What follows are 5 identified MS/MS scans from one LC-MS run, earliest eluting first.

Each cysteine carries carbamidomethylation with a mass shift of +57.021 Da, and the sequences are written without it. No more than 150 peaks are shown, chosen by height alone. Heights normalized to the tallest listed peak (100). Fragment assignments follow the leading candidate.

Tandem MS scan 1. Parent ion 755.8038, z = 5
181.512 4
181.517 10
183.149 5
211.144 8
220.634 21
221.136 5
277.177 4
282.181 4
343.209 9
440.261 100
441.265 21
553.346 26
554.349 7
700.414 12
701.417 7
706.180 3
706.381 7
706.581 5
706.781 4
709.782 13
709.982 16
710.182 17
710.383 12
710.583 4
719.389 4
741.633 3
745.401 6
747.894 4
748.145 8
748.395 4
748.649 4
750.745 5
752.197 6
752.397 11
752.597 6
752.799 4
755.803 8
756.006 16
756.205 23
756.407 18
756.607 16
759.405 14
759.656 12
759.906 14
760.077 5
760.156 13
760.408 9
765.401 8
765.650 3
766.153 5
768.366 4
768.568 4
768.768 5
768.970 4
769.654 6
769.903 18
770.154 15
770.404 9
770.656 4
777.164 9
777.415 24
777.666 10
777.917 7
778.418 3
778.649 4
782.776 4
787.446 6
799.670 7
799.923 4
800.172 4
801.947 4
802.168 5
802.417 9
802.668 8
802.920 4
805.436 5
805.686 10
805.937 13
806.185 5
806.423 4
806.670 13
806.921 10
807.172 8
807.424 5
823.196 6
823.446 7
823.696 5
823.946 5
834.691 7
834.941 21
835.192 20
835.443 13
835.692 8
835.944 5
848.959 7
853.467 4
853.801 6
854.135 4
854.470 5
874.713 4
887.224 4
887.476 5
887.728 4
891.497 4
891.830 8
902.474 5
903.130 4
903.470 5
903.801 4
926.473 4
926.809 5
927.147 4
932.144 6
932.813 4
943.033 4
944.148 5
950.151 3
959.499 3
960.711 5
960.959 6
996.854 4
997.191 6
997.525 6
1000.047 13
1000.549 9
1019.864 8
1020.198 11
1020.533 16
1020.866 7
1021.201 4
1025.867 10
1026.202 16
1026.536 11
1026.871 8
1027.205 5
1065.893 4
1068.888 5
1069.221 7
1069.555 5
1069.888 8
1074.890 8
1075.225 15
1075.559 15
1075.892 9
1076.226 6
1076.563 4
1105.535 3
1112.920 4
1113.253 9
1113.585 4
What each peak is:
* 183.149 = a_2
* 211.144 = b_2
* 220.634 = y_4²⁺
* 221.136 = y_4²⁺+i
* 277.177 = y_5²⁺
* 282.181 = b_3
* 343.209 = y_3
* 440.261 = y_4
* 441.265 = y_4+i
* 553.346 = y_5
* 554.349 = y_5+i
* 700.414 = y_6
* 701.417 = y_6+i
* 752.197 = prec-H2O⁵⁺
* 752.397 = prec-NH3⁵⁺
* 752.597 = prec-NH3⁵⁺+i
* 752.799 = prec-NH3⁵⁺+2i
* 755.803 = prec⁵⁺
* 756.006 = prec⁵⁺+i
* 756.205 = prec⁵⁺+2i
* 756.407 = prec⁵⁺+3i
* 787.446 = y_7
* 853.467 = b_26³⁺
* 853.801 = b_26³⁺+i
* 854.135 = b_26³⁺+2i
* 854.470 = b_26³⁺+3i
* 902.474 = y_8
* 996.854 = b_30³⁺
* 997.191 = b_30³⁺+i
* 997.525 = b_30³⁺+2i
* 1025.867 = b_31³⁺
* 1026.202 = b_31³⁺+i
* 1026.536 = b_31³⁺+2i
* 1026.871 = b_31³⁺+3i
* 1074.890 = b_32³⁺
* 1075.225 = b_32³⁺+i
* 1075.559 = b_32³⁺+2i
* 1075.892 = b_32³⁺+3i
Peptide call: LPAPPASPKPLTPDLGPGFHRPASGVLSDDSFLPPAR
Estimated probability: 90%
Calculated monoisotopic mass: 3773.9893 Da
Source protein: Protein kinase domain-containing protein (CHLRE_09g400330v5, A0A2K3DEX3)
Protein's organism: Chlamydomonas reinhardtii
Precursor neutral mass: 3773.983 Da

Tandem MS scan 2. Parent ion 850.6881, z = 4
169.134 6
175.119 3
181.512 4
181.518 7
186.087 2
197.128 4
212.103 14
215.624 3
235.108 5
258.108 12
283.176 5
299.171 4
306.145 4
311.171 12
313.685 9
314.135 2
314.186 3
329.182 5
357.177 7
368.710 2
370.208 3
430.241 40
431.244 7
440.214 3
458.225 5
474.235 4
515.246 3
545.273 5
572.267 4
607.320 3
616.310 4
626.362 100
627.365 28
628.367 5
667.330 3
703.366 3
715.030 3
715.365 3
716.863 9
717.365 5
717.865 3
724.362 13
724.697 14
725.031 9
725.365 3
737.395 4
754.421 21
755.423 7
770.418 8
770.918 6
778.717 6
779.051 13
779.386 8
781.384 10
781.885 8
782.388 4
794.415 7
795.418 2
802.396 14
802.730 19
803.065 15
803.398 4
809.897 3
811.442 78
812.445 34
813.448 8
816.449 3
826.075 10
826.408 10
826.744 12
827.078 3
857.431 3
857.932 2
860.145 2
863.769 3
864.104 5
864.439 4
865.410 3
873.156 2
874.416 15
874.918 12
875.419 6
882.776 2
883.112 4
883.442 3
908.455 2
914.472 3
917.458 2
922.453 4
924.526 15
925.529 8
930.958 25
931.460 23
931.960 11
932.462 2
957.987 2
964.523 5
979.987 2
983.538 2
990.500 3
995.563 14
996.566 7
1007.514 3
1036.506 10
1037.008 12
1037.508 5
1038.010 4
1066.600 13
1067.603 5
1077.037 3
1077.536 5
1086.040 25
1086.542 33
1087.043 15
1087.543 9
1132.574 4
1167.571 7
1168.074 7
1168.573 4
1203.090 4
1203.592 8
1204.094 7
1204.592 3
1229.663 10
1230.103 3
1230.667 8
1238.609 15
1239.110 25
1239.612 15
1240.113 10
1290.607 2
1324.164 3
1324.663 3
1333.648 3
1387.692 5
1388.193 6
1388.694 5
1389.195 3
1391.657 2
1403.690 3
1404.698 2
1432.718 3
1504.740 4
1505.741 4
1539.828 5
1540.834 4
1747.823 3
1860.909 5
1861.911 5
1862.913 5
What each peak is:
* 169.134 = int. PV-CO
* 175.119 = y_1
* 186.087 = int. GQ
* 197.128 = int. PV
* 212.103 = int. PN
* 215.624 = y_4²⁺
* 235.108 = int. YA
* 258.108 = b_3
* 299.171 = int. LGQ
* 306.145 = int. YAA
* 311.171 = int. PNV
* 313.685 = y_6²⁺
* 314.186 = y_6²⁺+i
* 329.182 = a_4
* 357.177 = b_4
* 368.710 = y_7-H2O²⁺
* 370.208 = int. ALGQ
* 430.241 = y_4
* 431.244 = y_4+i
* 440.214 = b_5-H2O
* 458.225 = b_5
* 474.235 = int. PNVY
* 515.246 = b_6
* 545.273 = int. PNVYA
* 572.267 = b_7
* 616.310 = int. PNVYAA
* 626.362 = y_6
* 627.365 = y_6+i
* 628.367 = y_6+2i
* 667.330 = b_16²⁺
* 716.863 = b_17²⁺
* 717.365 = b_17²⁺+i
* 717.865 = b_17²⁺+2i
* 737.395 = y_7-NH3
* 754.421 = y_7
* 755.423 = y_7+i
* 770.418 = y_15²⁺
* 770.918 = y_15²⁺+i
* 781.384 = b_18²⁺
* 781.885 = b_18²⁺+i
* 782.388 = b_18²⁺+2i
* 794.415 = y_8-NH3
* 795.418 = y_8-NH3+i
* 809.897 = b_19²⁺
* 811.442 = y_8
* 812.445 = y_8+i
* 813.448 = y_8+2i
* 865.410 = b_20-H2O²⁺
* 874.416 = b_20²⁺
* 874.918 = b_20²⁺+i
* 875.419 = b_20²⁺+2i
* 924.526 = y_9
* 925.529 = y_9+i
* 930.958 = b_21²⁺
* 931.460 = b_21²⁺+i
* 931.960 = b_21²⁺+2i
* 932.462 = b_21²⁺+3i
* 990.500 = b_11
* 995.563 = y_10
* 996.566 = y_10+i
* 1036.506 = b_23²⁺
* 1037.008 = b_23²⁺+i
* 1037.508 = b_23²⁺+2i
* 1038.010 = b_23²⁺+3i
* 1066.600 = y_11
* 1067.603 = y_11+i
* 1077.037 = b_24-H2O²⁺
* 1077.536 = b_24-NH3²⁺
* 1086.040 = b_24²⁺
* 1086.542 = b_24²⁺+i
* 1087.043 = b_24²⁺+2i
* 1087.543 = b_24²⁺+3i
* 1132.574 = b_13
* 1167.571 = b_25²⁺
* 1168.074 = b_25²⁺+i
* 1168.573 = b_25²⁺+2i
* 1203.090 = b_26²⁺
* 1203.592 = b_26²⁺+i
* 1204.094 = b_26²⁺+2i
* 1204.592 = b_26²⁺+3i
* 1229.663 = y_12
* 1230.103 = b_27-NH3²⁺
* 1230.667 = y_12+i
* 1238.609 = b_27²⁺
* 1239.110 = b_27²⁺+i
* 1239.612 = b_27²⁺+2i
* 1240.113 = b_27²⁺+3i
* 1333.648 = b_16
* 1387.692 = b_30²⁺
* 1388.193 = b_30²⁺+i
* 1388.694 = b_30²⁺+2i
* 1389.195 = b_30²⁺+3i
* 1432.718 = b_17
* 1539.828 = y_15
* 1540.834 = y_15+i
* 1747.823 = b_20
* 1860.909 = b_21
* 1861.911 = b_21+i
* 1862.913 = b_21+2i
Peptide call: AGEVTGGPLAHAASGGVEGELPNVYAALGQPVPASR
Estimated probability: 99%
Calculated monoisotopic mass: 3398.7219 Da
Source protein: Uncharacterized protein (CHLRE_02g142066v5, A0A2K3E4C8)
Protein's organism: Chlamydomonas reinhardtii
Precursor neutral mass: 3398.723 Da

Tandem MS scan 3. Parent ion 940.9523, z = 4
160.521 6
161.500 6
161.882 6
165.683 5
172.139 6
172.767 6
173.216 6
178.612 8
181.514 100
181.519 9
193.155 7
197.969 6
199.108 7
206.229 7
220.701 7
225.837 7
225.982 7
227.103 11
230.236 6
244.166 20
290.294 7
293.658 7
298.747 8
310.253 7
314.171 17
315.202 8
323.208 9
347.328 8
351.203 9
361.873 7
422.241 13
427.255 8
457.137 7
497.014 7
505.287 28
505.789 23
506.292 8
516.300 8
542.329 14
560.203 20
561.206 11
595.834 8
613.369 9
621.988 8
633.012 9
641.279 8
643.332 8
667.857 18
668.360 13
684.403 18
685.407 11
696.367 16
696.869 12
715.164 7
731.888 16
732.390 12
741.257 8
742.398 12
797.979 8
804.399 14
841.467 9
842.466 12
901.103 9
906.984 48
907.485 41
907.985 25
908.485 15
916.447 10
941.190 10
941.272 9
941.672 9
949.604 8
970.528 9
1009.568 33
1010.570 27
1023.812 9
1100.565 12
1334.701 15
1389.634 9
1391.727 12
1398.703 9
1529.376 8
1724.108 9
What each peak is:
* 199.108 = int. EP-CO
* 227.103 = int. EP
* 244.166 = y_2
* 314.171 = b_3
* 315.202 = y_3
* 351.203 = int. PPGV
* 422.241 = int. PPGVA
* 427.255 = b_4
* 505.287 = y_11²⁺
* 505.789 = y_11²⁺+i
* 506.292 = y_11²⁺+2i
* 542.329 = y_6
* 560.203 = int. PSEMD
* 561.206 = int. PSEMD+i
* 613.369 = y_7
* 643.332 = b_6
* 667.857 = y_15²⁺
* 668.360 = y_15²⁺+i
* 684.403 = y_8
* 685.407 = y_8+i
* 696.367 = y_16²⁺
* 696.869 = y_16²⁺+i
* 731.888 = y_17²⁺
* 732.390 = y_17²⁺+i
* 742.398 = b_7
* 841.467 = b_8
* 906.984 = y_21²⁺
* 907.485 = y_21²⁺+i
* 907.985 = y_21²⁺+2i
* 908.485 = y_21²⁺+3i
* 1009.568 = y_11
* 1010.570 = y_11+i
* 1100.565 = b_10
* 1334.701 = y_15
* 1389.634 = b_12
* 1391.727 = y_16
Peptide call: AELLSEVVQMCEPSEMDPPGVAGPGGNPEVAAGAVAPK
Estimated probability: 90%
Calculated monoisotopic mass: 3759.7794 Da
Source protein: Uncharacterized protein (CHLRE_10g430700v5, A0A2K3D9U8)
Protein's organism: Chlamydomonas reinhardtii
Precursor neutral mass: 3759.780 Da

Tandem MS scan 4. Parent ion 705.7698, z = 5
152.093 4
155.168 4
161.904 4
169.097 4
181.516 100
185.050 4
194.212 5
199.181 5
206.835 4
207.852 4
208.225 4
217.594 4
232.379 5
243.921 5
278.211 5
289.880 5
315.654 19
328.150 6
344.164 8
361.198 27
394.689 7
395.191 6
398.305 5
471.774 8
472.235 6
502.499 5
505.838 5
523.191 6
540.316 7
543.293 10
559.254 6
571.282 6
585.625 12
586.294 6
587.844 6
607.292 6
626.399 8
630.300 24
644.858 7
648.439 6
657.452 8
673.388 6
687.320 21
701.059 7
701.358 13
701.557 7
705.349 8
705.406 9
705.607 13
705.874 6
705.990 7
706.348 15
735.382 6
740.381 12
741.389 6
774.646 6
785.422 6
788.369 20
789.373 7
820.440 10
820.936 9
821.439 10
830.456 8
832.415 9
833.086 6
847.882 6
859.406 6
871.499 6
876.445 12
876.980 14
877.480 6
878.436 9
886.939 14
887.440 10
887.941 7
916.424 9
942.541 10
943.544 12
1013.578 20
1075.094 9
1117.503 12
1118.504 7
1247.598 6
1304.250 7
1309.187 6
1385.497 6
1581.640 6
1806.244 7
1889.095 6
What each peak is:
* 315.654 = y_5²⁺
* 328.150 = int. PET
* 344.164 = y_6²⁺
* 361.198 = y_2
* 394.689 = y_7²⁺
* 395.191 = y_7²⁺+i
* 471.774 = b_10²⁺
* 540.316 = b_6
* 543.293 = int. PAINF
* 559.254 = y_11²⁺
* 630.300 = y_5
* 687.320 = y_6
* 735.382 = b_15²⁺
* 788.369 = y_7
* 789.373 = y_7+i
* 820.440 = b_17²⁺
* 820.936 = b_17²⁺+i
* 821.439 = b_17²⁺+2i
* 859.406 = y_8
* 871.499 = b_9
* 876.980 = b_18²⁺
* 877.480 = b_18²⁺+i
* 886.939 = y_17²⁺
* 887.440 = y_17²⁺+i
* 887.941 = y_17²⁺+2i
* 916.424 = y_9
* 942.541 = b_10
* 943.544 = b_10+i
* 1013.578 = b_11
* 1117.503 = y_11
* 1118.504 = y_11+i
Peptide call: IKGPSGIFAAAPETELGLPAINFISNGATGPGDWR
Estimated probability: 90%
Calculated monoisotopic mass: 3523.8100 Da
Source protein: Uncharacterized protein (CHLRE_01g012800v5, A8HPD5)
Protein's organism: Chlamydomonas reinhardtii
Precursor neutral mass: 3523.813 Da

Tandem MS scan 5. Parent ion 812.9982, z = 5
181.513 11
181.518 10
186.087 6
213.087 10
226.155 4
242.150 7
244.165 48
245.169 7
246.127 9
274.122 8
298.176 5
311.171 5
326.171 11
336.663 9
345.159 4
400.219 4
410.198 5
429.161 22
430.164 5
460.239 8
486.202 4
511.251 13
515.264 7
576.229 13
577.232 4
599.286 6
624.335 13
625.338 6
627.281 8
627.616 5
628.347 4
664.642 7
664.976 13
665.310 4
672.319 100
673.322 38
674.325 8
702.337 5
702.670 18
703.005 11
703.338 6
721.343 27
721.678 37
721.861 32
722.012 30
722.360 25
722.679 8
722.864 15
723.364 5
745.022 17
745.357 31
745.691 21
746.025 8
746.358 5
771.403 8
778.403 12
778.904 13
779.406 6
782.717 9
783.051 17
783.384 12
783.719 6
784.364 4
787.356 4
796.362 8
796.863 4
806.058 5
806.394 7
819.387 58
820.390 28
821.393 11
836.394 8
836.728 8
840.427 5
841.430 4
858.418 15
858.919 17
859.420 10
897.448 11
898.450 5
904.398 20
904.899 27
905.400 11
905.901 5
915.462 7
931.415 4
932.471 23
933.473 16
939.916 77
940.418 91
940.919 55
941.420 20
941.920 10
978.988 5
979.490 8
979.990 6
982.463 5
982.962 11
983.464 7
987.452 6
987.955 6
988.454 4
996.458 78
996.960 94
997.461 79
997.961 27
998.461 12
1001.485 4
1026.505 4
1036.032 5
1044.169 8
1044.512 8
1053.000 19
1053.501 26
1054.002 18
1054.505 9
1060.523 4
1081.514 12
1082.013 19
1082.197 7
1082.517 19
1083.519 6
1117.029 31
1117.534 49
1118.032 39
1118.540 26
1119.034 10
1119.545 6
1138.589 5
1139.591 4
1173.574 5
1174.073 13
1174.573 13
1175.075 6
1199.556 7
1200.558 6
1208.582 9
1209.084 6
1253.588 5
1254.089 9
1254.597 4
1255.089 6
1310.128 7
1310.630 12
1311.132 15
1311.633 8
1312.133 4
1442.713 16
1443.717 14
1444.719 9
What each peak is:
* 186.087 = int. GQ
* 213.087 = int. PD
* 226.155 = y_2-H2O
* 242.150 = int. QL
* 244.165 = y_2
* 245.169 = y_2+i
* 246.127 = int. LC-CO
* 274.122 = int. LC
* 326.171 = int. LPD
* 336.663 = y_6²⁺
* 345.159 = int. ALC
* 410.198 = y_7²⁺
* 429.161 = int. PDTD
* 430.164 = int. PDTD+i
* 460.239 = y_4
* 486.202 = int. CLPD
* 511.251 = int. PDIGQ
* 624.335 = int. PDIGQL
* 625.338 = int. PDIGQL+i
* 664.642 = b_19³⁺
* 664.976 = b_19³⁺+i
* 665.310 = b_19³⁺+2i
* 672.319 = y_6
* 673.322 = y_6+i
* 674.325 = y_6+2i
* 702.337 = b_20³⁺
* 721.343 = b_21³⁺
* 721.678 = b_21³⁺+i
* 721.861 = y_13²⁺
* 722.012 = b_21³⁺+2i
* 722.360 = y_13²⁺+i
* 722.864 = y_13²⁺+2i
* 723.364 = y_13²⁺+3i
* 745.022 = b_22³⁺
* 745.357 = b_22³⁺+i
* 745.691 = b_22³⁺+2i
* 746.025 = b_22³⁺+3i
* 778.403 = y_14²⁺
* 778.904 = y_14²⁺+i
* 779.406 = y_14²⁺+2i
* 782.717 = b_23³⁺
* 783.051 = b_23³⁺+i
* 783.384 = b_23³⁺+2i
* 783.719 = b_23³⁺+3i
* 787.356 = b_15-H2O²⁺
* 796.362 = b_15²⁺
* 796.863 = b_15²⁺+i
* 819.387 = y_7
* 820.390 = y_7+i
* 821.393 = y_7+2i
* 858.418 = y_15²⁺
* 858.919 = y_15²⁺+i
* 859.420 = y_15²⁺+2i
* 904.398 = b_17²⁺
* 904.899 = b_17²⁺+i
* 905.400 = b_17²⁺+2i
* 905.901 = b_17²⁺+3i
* 932.471 = y_8
* 933.473 = y_8+i
* 939.916 = b_18²⁺
* 940.418 = b_18²⁺+i
* 940.919 = b_18²⁺+2i
* 941.420 = b_18²⁺+3i
* 978.988 = y_18²⁺
* 979.490 = y_18²⁺+i
* 979.990 = y_18²⁺+2i
* 987.452 = b_19-H2O²⁺
* 987.955 = b_19-H2O²⁺+i
* 988.454 = b_19-H2O²⁺+2i
* 996.458 = b_19²⁺
* 996.960 = b_19²⁺+i
* 997.461 = b_19²⁺+2i
* 997.961 = b_19²⁺+3i
* 1053.000 = b_20²⁺
* 1053.501 = b_20²⁺+i
* 1054.002 = b_20²⁺+2i
* 1054.505 = b_20²⁺+3i
* 1060.523 = y_9
* 1081.514 = b_21²⁺
* 1082.013 = b_21²⁺+i
* 1082.517 = b_21²⁺+2i
* 1117.029 = b_22²⁺
* 1117.534 = b_22²⁺+i
* 1118.032 = b_22²⁺+2i
* 1118.540 = b_22²⁺+3i
* 1173.574 = b_23²⁺
* 1174.073 = b_23²⁺+i
* 1174.573 = b_23²⁺+2i
* 1175.075 = b_23²⁺+3i
* 1253.588 = b_24²⁺
* 1254.089 = b_24²⁺+i
* 1254.597 = b_24²⁺+2i
* 1255.089 = b_24²⁺+3i
* 1310.128 = b_25²⁺
* 1310.630 = b_25²⁺+i
* 1311.132 = b_25²⁺+2i
* 1311.633 = b_25²⁺+3i
* 1442.713 = y_13
* 1443.717 = y_13+i
* 1444.719 = y_13+2i
Peptide call: GCEAHSDGDVLLHTVTDAILGALCLPDIGQLFPDTDPK
Estimated probability: 99%
Calculated monoisotopic mass: 4059.9558 Da
Source protein: 2-C-methyl-D-erythritol 2,4-cyclodiphosphate synthase (CHLRE_12g503550v5, A8IJL3)
Protein's organism: Chlamydomonas reinhardtii
Precursor neutral mass: 4059.955 Da

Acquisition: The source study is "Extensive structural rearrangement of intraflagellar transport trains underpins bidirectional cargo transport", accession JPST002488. Organism(s): Chlamydomonas reinhardtii. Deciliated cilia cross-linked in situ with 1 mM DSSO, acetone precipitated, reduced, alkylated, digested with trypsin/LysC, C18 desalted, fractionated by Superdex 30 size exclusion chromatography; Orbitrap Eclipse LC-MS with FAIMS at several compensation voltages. The sample: strain: CC-4422 (dhc1b-3, mt+); genotype: dhc1b-3 temperature-sensitive dynein-2 heavy chain mutant; material: cilia; treatment: 34 °C for 10 hours, in situ DSSO cross-linking; medium: Tris-acetate-phosphate (TAP); extract: DSSO cross-linked peptides, size exclusion chromatography fraction; fraction: SEC B2. Peptides were produced with trypsin as the protease. The instrument used was Orbitrap Eclipse.